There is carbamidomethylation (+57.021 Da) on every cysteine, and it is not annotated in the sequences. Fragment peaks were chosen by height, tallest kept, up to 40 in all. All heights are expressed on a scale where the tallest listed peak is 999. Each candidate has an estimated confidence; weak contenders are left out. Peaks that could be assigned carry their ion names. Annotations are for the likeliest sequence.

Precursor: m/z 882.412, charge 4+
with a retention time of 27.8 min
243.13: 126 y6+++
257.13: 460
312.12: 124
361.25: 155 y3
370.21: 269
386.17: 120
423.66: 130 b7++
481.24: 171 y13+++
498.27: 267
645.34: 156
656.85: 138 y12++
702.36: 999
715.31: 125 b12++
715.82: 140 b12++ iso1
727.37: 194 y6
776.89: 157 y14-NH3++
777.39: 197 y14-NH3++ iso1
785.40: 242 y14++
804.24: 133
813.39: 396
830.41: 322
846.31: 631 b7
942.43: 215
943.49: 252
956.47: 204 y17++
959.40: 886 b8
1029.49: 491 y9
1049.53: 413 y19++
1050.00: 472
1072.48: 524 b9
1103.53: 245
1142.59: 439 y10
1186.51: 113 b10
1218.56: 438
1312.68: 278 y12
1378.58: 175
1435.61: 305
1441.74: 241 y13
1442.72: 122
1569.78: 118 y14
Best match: KDDEENDLINNEGEDNIQEGIISSQHNDTIK
P(correct): 90%
Next best: nothing close
PTMs: none
Monoisotopic mass: 3525.5979 Da
Intensity explained: 53%
Backbone bonds with an ion: 13 of 30
Residues the ladder does not order: K1-D7, N11-E12, G13-E14, D15-I17, G20-I21, S23-Q25, H26-D28, T29-K31

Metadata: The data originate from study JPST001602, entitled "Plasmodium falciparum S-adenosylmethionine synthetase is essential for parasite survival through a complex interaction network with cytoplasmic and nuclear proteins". Sample details: organism: Plasmodium falciparum; strain: NF54; extract: streptavidin pull-down of biotinylated proteins; method: nanoLC-MS/MS Orbitrap Exploris 480 DDA positive mode. Enzyme used for proteolysis: trypsin. Fragmentation by HCD.